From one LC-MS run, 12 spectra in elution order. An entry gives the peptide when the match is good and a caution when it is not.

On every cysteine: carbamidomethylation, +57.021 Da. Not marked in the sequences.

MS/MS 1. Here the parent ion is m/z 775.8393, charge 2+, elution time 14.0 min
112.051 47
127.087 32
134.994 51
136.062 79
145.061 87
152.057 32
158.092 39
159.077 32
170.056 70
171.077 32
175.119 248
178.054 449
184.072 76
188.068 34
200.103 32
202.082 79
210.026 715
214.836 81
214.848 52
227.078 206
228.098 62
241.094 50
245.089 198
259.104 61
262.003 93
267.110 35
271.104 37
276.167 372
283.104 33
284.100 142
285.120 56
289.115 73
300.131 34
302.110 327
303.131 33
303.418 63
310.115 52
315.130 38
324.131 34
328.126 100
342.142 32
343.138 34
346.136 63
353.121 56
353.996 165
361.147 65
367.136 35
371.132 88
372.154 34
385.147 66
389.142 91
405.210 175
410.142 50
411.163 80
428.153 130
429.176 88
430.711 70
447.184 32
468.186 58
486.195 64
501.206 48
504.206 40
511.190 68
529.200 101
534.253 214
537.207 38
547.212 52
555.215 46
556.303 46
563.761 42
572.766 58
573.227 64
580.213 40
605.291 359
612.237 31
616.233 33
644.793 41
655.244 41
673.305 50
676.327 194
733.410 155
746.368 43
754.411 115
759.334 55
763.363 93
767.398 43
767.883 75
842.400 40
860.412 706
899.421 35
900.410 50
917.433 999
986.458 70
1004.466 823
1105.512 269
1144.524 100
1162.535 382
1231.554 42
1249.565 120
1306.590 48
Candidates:
1. [+43.0058]-GSGGSGTSGPSAAEETR (prob. 85%)
Modified residues: carbamylation on the N-terminus; Bond coverage: 15 of 16; Organism: Candidatus Nitrospira
Identified fragments:
917.433 → y9+
1004.466 → y10+
860.412 → y8+
1162.535 → y12+
276.167 → y2+
605.291 → y5+
302.110 → b4+
1105.512 → y11+
175.119 → y1+
534.253 → y4+
227.078 → b3-H2O+
245.089 → b3+
676.327 → y6+
405.210 → y3+
284.100 → b4-H2O+
428.153 → b6-H2O+
1249.565 → y13+
529.200 → b7-H2O+
1144.524 → y12-H2O+
763.363 → y7+
389.142 → b5+
371.132 → b5-H2O+
145.061 → int(SG)
202.082 → int(SGG)
184.072 → int(SGG-H2O)
289.115 → int(SGGS)
430.711 → y8++
170.056 → b2-H2O+
986.458 → y10-H2O+
361.147 → a5+
259.104 → int(GGSG)
572.766 → y12-H2O++
547.212 → b7+
673.305 → y15-H2O++
900.410 → y9-NH3+
1306.590 → y14+
1231.554 → y13-H2O+
644.793 → y14-H2O++
842.400 → y8-H2O+
158.092 → y1-NH3+
899.421 → y9-H2O+
188.068 → b2+
616.233 → b8-H2O+
303.131 → int(GSGT)
159.077 → int(GT)

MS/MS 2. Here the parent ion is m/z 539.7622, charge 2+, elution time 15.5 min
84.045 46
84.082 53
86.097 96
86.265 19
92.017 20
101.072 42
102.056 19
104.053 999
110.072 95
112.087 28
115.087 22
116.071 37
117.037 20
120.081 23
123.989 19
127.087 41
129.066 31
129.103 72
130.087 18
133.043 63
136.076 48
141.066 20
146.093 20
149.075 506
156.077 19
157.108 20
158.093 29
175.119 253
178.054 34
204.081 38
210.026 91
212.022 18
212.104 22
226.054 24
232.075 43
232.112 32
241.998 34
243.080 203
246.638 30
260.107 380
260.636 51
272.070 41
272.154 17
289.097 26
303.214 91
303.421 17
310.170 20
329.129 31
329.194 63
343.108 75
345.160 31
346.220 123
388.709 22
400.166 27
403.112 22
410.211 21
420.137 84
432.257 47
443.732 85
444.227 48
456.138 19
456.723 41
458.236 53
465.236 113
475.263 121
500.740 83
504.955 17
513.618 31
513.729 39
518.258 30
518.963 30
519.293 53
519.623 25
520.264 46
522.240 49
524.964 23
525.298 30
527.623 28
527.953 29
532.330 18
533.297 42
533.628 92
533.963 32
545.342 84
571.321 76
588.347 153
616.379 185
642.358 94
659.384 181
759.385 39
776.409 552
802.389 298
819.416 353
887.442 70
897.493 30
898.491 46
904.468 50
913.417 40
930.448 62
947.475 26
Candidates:
1. MQCALEK[+43.0058]R (prob. 90%)
Modified residues: carbamylation on K7; Bond coverage: 7 of 7; Organism: Candidatus Nitrospira
Identified fragments:
104.053 → imm(M)
260.107 → b2+
819.416 → y6+
802.389 → y6-NH3+
175.119 → y1+
243.080 → b2-NH3+
659.384 → y5+
588.347 → y4+
346.220 → y2+
475.263 → y3+
465.236 → y7-H2O++
86.097 → imm(L/I)
642.358 → y5-NH3+
420.137 → b3+
571.321 → y4-NH3+
329.194 → y2-NH3+
133.043 → imm(C(cam))
930.448 → y7-NH3+
458.236 → y3-NH3+
84.045 → imm(E-H2O)
232.075 → int(CA)
101.072 → imm(Q)
204.081 → int(CA-CO)
232.112 → a2+
345.160 → int(CAL)
158.093 → y1-NH3+
112.087 → imm(R-NH3)
947.475 → y7+
289.097 → int(QC)
403.112 → b3-NH3+
410.211 → y6++
157.108 → y1-H2O+
102.056 → imm(E)

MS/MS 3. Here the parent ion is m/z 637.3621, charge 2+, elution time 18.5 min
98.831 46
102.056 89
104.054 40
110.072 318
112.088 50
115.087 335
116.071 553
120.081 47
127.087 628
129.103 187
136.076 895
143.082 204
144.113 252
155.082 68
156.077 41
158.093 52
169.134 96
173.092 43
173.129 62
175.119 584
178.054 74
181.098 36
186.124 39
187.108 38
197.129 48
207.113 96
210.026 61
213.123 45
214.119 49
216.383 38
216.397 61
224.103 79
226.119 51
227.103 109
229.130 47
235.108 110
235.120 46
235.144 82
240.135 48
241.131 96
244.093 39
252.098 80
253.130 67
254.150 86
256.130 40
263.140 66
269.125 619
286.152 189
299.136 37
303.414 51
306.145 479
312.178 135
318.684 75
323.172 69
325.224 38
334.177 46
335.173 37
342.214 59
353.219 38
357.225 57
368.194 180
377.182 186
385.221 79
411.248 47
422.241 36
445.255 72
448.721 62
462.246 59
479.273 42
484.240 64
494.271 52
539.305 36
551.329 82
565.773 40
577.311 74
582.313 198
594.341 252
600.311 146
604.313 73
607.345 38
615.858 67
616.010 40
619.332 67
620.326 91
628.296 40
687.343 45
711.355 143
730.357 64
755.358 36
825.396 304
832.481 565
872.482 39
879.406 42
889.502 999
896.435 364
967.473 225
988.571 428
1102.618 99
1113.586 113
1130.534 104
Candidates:
1. K[+43.0058]NVGPVPGIGHR (prob. 90%)
Modified residues: carbamylation on K1; Bond coverage: 8 of 11; Organism: Candidatus Nitrospira
Identified fragments:
889.502 → y9+
269.125 → b2-NH3+
175.119 → y1+
832.481 → y8+
988.571 → y10+
110.072 → imm(H)
144.113 → a1+
286.152 → b2+
368.194 → b3-NH3+
312.178 → y2+
1102.618 → y11+
254.150 → int(VGP)
385.221 → b3+
318.684 → y6++
445.255 → y9++
619.332 → y6-NH3+
462.246 → int(PGIGH)
357.225 → a3+
158.093 → y1-NH3+
112.088 → imm(R-NH3)
872.482 → y9-NH3+
353.219 → int(VGPV)
539.305 → y5+

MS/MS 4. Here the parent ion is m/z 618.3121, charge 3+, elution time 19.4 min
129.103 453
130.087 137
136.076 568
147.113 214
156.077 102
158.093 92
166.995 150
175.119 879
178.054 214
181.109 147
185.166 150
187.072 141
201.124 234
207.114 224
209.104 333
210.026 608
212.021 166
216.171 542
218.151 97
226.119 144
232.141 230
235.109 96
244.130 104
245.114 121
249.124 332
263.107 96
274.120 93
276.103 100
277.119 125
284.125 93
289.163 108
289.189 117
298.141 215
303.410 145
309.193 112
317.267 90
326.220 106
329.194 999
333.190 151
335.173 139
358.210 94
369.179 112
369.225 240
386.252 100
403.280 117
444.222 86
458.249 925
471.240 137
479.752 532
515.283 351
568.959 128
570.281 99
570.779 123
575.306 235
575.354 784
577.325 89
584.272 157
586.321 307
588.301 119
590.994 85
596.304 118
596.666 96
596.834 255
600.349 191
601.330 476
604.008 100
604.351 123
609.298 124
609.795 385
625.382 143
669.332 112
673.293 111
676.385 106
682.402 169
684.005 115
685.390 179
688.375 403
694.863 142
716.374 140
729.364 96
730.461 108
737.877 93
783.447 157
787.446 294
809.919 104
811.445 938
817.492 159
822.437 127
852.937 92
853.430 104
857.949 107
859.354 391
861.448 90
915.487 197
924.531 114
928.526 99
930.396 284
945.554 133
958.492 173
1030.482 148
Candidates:
1. FSGATHGLMAGHVAPEAAK picked at isotope +1 (prob. 90%)
Modified residues: none; Bond coverage: 10 of 18; Organism: Candidatus Nitrospira
Identified fragments:
129.103 → y1-H2O+
515.283 → y5+
586.321 → y6+
201.124 → y2-NH3+
207.114 → a2+
147.113 → y1+
685.390 → y7+
584.272 → b12++
1030.482 → b11+
694.863 → y14++
130.087 → y1-NH3+
568.959 → y18+++
289.189 → y3+
669.332 → b14++
218.151 → y2+
235.109 → b2+
274.120 → b3-H2O+
852.937 → y18++

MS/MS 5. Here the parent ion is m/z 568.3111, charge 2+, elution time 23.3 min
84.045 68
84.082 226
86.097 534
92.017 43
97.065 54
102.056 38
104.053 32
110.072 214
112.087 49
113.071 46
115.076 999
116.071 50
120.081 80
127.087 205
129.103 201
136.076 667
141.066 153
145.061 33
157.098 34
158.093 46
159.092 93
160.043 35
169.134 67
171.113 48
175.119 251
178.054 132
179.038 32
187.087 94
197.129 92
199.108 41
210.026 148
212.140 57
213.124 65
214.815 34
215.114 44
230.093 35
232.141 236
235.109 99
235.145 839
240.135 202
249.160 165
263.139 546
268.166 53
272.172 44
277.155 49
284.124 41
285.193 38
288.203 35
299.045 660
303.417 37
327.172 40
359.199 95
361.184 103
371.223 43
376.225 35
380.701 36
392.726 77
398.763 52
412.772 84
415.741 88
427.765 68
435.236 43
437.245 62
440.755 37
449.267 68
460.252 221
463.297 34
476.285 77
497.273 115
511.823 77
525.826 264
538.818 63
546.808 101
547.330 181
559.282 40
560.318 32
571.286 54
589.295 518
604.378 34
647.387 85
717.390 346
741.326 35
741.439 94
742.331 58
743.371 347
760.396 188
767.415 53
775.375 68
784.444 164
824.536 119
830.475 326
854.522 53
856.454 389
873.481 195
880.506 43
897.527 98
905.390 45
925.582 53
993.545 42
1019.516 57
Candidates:
1. VYIK[+43.0058]EVEGR (prob. 90%)
Modified residues: carbamylation on K4; Bond coverage: 7 of 8; Organism: Candidatus Nitrospira
Identified fragments:
235.145 → a2+
136.076 → imm(Y)
263.139 → b2+
86.097 → imm(L/I)
589.295 → y5+
856.454 → y7-NH3+
743.371 → y6-NH3+
175.119 → y1+
232.141 → y2+
460.252 → y4+
873.481 → y7+
760.396 → y6+
547.330 → b4+
249.160 → int(YI-CO)
361.184 → y3+
84.045 → imm(E-H2O)
437.245 → y7++
1019.516 → y8-NH3+
571.286 → y5-H2O+
277.155 → int(YI)
112.087 → imm(R-NH3)
158.093 → y1-NH3+
215.114 → y2-NH3+
102.056 → imm(E)
285.193 → int(IK[+43.0058])
380.701 → y6++
376.225 → b3+

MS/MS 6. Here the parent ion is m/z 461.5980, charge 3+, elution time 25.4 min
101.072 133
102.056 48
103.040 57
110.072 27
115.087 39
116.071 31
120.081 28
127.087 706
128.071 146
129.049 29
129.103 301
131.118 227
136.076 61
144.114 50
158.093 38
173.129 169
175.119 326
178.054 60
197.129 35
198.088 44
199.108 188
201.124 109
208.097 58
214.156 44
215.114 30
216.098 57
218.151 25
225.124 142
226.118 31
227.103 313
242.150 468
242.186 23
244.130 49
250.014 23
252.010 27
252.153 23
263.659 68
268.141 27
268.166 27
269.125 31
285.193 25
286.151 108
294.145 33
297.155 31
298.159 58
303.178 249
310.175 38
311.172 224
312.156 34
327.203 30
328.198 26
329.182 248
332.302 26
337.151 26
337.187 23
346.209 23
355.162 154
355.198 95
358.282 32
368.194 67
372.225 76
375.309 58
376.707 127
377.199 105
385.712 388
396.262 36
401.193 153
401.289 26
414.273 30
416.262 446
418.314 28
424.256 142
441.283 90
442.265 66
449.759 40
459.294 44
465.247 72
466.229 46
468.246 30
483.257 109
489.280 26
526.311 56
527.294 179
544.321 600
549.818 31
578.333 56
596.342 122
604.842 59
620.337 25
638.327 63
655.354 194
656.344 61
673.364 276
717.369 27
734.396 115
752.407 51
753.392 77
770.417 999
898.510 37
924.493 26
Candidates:
1. IQSLK[+43.0058]PEQIQR (prob. 90%)
Modified residues: carbamylation on K5; Bond coverage: 9 of 10; Organism: Candidatus Nitrospira
Identified fragments:
770.417 → y6+
544.321 → y4+
242.150 → b2+
416.262 → y3+
385.712 → y6++
175.119 → y1+
227.103 → int(PE)
673.364 → y5+
303.178 → y2+
329.182 → b3+
311.172 → b3-H2O+
655.354 → y5-H2O+
199.108 → int(PE-CO)
527.294 → y4-NH3+
173.129 → int(SL-CO)
355.162 → int(PEQ)
225.124 → b2-NH3+
424.256 → b4-H2O+
101.072 → imm(Q)
376.707 → y6-H2O++
596.342 → b5-NH3+
201.124 → int(SL)
286.151 → y2-NH3+
377.199 → y6-NH3++
753.392 → y6-NH3+
372.225 → int(SLK[+43.0058])
442.265 → b4+
656.344 → y5-NH3+
604.842 → b10++
216.098 → int(QS)
526.311 → y4-H2O+
752.407 → y6-H2O+
102.056 → imm(E)
198.088 → int(QS-H2O)
214.156 → a2+
158.093 → y1-NH3+
312.156 → b3-NH3+
414.273 → a4+
468.246 → int(PEQI)
924.493 → y7-NH3+
337.151 → int(PEQ-H2O)
285.193 → int(LK[+43.0058])
337.187 → y5++

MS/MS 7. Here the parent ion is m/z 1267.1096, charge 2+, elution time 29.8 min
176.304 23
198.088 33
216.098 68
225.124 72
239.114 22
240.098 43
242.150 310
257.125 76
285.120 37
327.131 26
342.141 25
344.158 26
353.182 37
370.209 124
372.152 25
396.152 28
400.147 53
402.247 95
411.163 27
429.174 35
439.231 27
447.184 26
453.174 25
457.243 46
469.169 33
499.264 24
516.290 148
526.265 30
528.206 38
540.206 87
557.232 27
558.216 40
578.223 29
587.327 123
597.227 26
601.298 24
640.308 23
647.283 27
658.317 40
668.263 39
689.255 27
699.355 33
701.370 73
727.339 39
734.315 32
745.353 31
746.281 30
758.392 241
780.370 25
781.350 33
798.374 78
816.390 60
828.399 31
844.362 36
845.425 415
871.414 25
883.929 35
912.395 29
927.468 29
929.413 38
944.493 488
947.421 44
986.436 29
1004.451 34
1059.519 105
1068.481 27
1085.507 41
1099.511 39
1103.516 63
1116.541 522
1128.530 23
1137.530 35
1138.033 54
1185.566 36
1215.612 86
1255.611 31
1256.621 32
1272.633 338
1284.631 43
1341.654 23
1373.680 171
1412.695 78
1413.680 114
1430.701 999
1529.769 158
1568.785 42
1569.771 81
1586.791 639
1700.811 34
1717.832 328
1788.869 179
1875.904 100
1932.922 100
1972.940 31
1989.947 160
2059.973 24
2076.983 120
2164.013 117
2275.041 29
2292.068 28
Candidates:
1. LQQSSGGSAMGVGTGVGDVSGNANRVQ (prob. 99%)
Modified residues: none; Bond coverage: 23 of 26; Organism: Candidatus Nitrospira
Identified fragments:
1430.701 → y15+
1586.791 → y17+
1116.541 → y11+
944.493 → y9+
845.425 → y8+
1272.633 → y13+
1717.832 → y18+
242.150 → b2+
758.392 → y7+
1788.869 → y19+
1373.680 → y14+
1989.947 → y22+
1529.769 → y16+
516.290 → y4+
370.209 → b3+
587.327 → y5+
2076.983 → y23+
2164.013 → y24+
1413.680 → y15-NH3+
1059.519 → y10+
1875.904 → y20+
1932.922 → y21+
402.247 → y3+
1215.612 → y12+
1569.771 → y17-NH3+
1412.695 → y15-H2O+
798.374 → b9-H2O+
257.125 → int(QQ)
701.370 → y6+
225.124 → b2-NH3+
216.098 → int(QS)
1103.516 → b12+
816.390 → b9+
1138.033 → y25-NH3++
457.243 → b4+
947.421 → b10+
1568.785 → y17-H2O+
1085.507 → b12-H2O+
658.317 → b7+
1099.511 → y11-NH3+
727.339 → b8-H2O+
929.413 → b10-H2O+
353.182 → b3-NH3+
1185.566 → b26-NH3++
1137.530 → y25-H2O++
1004.451 → b11+
1700.811 → y18-NH3+
198.088 → int(QS-H2O)
1256.621 → y13-NH3+ iso1
1255.611 → y13-NH3+
745.353 → b8+
828.399 → y8-NH3+
526.265 → b5-H2O+
2275.041 → y25-NH3+
927.468 → y9-NH3+
986.436 → b11-H2O+
2292.068 → y25+
439.231 → b4-H2O+
344.158 → int(QQS)
499.264 → y4-NH3+
601.298 → b6+
640.308 → b7-H2O+

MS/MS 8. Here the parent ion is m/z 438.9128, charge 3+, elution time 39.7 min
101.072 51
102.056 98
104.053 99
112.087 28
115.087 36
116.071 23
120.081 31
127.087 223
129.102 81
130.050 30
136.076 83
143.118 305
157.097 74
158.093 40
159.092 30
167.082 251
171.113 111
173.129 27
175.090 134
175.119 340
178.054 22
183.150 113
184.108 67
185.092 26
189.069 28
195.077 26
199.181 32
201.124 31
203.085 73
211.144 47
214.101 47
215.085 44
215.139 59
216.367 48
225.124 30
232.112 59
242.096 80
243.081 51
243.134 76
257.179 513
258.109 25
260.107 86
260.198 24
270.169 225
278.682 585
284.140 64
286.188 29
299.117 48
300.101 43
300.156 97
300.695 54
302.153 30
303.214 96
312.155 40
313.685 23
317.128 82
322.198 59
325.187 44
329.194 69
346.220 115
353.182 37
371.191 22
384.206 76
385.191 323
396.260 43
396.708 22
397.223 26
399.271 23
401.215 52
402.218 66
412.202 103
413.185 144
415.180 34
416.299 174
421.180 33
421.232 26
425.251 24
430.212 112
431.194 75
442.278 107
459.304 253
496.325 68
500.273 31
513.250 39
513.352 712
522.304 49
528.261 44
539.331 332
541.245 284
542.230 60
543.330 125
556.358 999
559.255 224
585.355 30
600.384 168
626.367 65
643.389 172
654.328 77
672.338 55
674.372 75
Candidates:
1. QMGIELSPLK[+43.0058]R (prob. 90%)
Modified residues: carbamylation on K10; Bond coverage: 9 of 10; Organism: Candidatus Nitrospira
Identified fragments:
556.358 → y4+
278.682 → y4++
175.119 → y1+
539.331 → y4-NH3+
143.118 → int(GI-CO)
541.245 → b5-H2O+
459.304 → y3+
167.082 → int(SP-H2O)
270.169 → y4-NH3++
559.255 → b5+
643.389 → y5+
413.185 → b4-NH3+
346.220 → y2+
183.150 → int(PL-CO)
430.212 → b4+
171.113 → int(GI)
442.278 → y3-NH3+
412.202 → b4-H2O+
104.053 → imm(M)
102.056 → imm(E)
300.156 → int(GIE)
260.107 → b2+
317.128 → b3+
242.096 → b2-H2O+
654.328 → b6-H2O+
243.134 → int(IE)
431.194 → int(MGIE)
157.097 → int(SP-CO)
329.194 → y2-NH3+
402.218 → a4+
626.367 → y5-NH3+
542.230 → b5-NH3+
322.198 → y5++
215.139 → int(IE-CO)
232.112 → a2+
672.338 → b6+
243.081 → b2-NH3+
101.072 → a1+
299.117 → b3-H2O+
211.144 → int(PL)
300.101 → b3-NH3+
158.093 → y1-NH3+
201.124 → int(LS)
225.124 → int(IE-H2O)
302.153 → int(MGI)
112.087 → imm(R-NH3)
189.069 → int(MG)
173.129 → int(LS-CO)
185.092 → int(SP)
313.685 → y5-NH3++

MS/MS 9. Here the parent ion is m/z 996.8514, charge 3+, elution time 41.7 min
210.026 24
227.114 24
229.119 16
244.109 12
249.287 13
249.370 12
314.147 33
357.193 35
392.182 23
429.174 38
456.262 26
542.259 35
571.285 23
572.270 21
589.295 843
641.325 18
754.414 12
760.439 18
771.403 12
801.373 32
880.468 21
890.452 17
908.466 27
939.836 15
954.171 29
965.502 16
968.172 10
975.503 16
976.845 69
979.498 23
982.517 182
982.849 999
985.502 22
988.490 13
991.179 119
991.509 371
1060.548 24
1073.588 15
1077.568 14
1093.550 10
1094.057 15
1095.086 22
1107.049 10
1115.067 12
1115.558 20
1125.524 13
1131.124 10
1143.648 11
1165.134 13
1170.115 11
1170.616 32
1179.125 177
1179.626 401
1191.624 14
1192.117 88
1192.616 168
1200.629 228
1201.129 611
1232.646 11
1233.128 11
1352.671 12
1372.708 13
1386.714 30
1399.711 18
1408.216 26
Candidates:
1. EVYVLRGNEK[+43.0058]LAGFGGLGQRPDPSTER (prob. 35%)
Identified fragments:
589.295 → y5+
1201.129 → b22++ iso1
991.509 → precursor-NH3+++ iso1
1200.629 → b22++
1192.616 → b22-NH3++ iso1
991.179 → precursor-NH3+++
1192.117 → b22-NH3++
801.373 → y7+
1060.548 → b9+
392.182 → b3+
571.285 → y5-H2O+
572.270 → y5-NH3+
760.439 → b6+
229.119 → b2+
1191.624 → b22-H2O++
1125.524 → y10-NH3+
1352.671 → y13-NH3+
1115.067 → y21++

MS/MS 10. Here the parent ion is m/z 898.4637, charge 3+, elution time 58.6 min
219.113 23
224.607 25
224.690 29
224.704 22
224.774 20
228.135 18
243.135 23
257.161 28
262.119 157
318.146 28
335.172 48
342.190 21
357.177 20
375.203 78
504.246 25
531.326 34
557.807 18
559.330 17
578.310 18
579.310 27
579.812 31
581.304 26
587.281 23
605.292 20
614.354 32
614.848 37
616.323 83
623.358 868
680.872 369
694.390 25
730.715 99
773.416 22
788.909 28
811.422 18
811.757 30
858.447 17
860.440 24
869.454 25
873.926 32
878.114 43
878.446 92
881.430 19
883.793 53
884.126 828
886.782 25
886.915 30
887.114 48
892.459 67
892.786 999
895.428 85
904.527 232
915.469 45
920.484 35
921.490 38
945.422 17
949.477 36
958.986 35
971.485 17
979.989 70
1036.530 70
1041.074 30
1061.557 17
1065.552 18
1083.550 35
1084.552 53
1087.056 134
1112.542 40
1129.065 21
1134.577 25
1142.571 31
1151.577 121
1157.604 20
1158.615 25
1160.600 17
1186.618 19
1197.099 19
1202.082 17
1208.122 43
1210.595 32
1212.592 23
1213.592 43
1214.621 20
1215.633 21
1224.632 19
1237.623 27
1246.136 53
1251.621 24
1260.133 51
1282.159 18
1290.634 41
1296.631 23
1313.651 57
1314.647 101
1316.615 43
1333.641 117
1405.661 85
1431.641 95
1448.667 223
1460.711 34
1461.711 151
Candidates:
1. [+43.0058]-AFLETLENRTDDQGRPLLSGYVR (prob. 75%)
Identified fragments:
892.786 → precursor-NH3+++
623.358 → y11++
680.872 → y12++
904.527 → y8+
1448.667 → b12+
262.119 → b2+
1087.056 → y19-NH3++
1151.577 → y20-NH3++
1333.641 → b11+
1431.641 → b12-NH3+
895.428 → b15++
375.203 → b3+
1036.530 → y18-NH3++
979.989 → y17-NH3++
892.459 → precursor-H2O+++
1260.133 → b22++
915.469 → y16-NH3++
1208.122 → y21-NH3++
1316.615 → b11-NH3+
614.848 → y11-NH3++
1210.595 → b21++
614.354 → y11-H2O++
811.757 → y21+++ iso1
886.915 → b15-NH3++
257.161 → y2-NH3+
788.909 → y14++
581.304 → y5+
504.246 → b4+
694.390 → y6+
1251.621 → b22-NH3++
243.135 → int(LE)
587.281 → b5-H2O+
342.190 → int(QGR)
1129.065 → b20++
357.177 → int(LEN)
605.292 → b5+
811.422 → y21+++
559.330 → y10++
858.447 → y15-NH3++
1202.082 → b21-NH3++

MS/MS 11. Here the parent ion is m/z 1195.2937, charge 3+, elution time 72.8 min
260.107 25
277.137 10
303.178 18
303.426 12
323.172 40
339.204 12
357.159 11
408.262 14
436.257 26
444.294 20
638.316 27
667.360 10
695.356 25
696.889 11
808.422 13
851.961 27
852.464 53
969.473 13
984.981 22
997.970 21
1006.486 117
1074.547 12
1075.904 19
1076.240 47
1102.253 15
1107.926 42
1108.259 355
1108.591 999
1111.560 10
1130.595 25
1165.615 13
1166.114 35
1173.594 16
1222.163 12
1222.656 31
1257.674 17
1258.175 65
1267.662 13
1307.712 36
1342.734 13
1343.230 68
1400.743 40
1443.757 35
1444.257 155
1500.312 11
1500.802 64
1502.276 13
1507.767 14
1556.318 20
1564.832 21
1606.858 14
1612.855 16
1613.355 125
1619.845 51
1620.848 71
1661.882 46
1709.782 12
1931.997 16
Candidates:
1. GMAPPQISDAVALATARPVDLGPELSWTYELGVR picked at isotope +3 (prob. 85%)
Modified residues: none; Bond coverage: 10 of 33; Organism: Candidatus Nitrospira
Identified fragments:
1108.591 → y31+++ iso2
1108.259 → y31+++ iso1
1444.257 → y27++ iso1
1613.355 → y30++ iso1
1620.848 → y14+ iso1
1343.230 → y25++ iso1
1258.175 → y23++ iso1
1500.802 → y28++ iso1
1619.845 → y14+
1107.926 → y31+++
1166.114 → y21++ iso1
1443.757 → y27++
1222.656 → y22++ iso1
260.107 → b3+
695.356 → b7+
444.294 → y4+
1257.674 → y23++
1612.855 → y30++
1342.734 → y25++
1165.615 → y21++
1222.163 → y22++
357.159 → b4+
1500.312 → y28++
667.360 → a7+

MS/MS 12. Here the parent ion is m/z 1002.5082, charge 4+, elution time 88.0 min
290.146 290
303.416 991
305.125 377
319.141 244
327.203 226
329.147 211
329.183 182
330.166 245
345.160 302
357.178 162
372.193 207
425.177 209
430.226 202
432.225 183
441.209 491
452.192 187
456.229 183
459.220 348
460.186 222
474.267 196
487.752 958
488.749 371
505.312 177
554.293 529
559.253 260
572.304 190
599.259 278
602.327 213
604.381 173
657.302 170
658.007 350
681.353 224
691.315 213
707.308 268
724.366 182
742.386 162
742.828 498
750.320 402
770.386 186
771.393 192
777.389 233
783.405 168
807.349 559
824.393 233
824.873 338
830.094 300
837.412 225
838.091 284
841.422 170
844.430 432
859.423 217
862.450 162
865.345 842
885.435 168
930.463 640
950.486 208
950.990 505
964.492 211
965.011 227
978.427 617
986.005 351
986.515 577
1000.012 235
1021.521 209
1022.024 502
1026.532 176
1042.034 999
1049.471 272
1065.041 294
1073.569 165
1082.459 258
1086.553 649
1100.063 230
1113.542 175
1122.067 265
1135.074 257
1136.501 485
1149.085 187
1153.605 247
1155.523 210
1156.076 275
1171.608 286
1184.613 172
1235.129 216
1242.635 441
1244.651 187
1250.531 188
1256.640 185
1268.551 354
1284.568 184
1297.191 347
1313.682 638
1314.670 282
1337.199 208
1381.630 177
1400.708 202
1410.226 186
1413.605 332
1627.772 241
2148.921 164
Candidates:
1. QFESDFTGVDAAILTSQIPGGMLSNLAAQLAEQQALDR picked at isotope +1 (prob. 90%)
Modified residues: none; Bond coverage: 12 of 37; Organism: Candidatus Nitrospira
Identified fragments:
1042.034 → y20++
930.463 → y8+
1313.682 → y12+
1242.635 → y11+
1268.551 → b12+
290.146 → y2+
1171.608 → y10+
1153.605 → y10-H2O+
859.423 → y7+
602.327 → y5+
329.147 → int(AEQ)
474.267 → y4+
1250.531 → b12-H2O+
1256.640 → y24++
456.229 → int(PGGML)
329.183 → int(SQI)
1381.630 → b13+
1026.532 → y9-NH3+
841.422 → y7-H2O+
862.450 → y16-NH3++
357.178 → y6-NH3++

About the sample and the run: Source organism: Candidatus Nitrospira inopinata. Proteins were cut into peptides with trypsin. The instrument was Q Exactive HF, and the fragmentation method was HCD.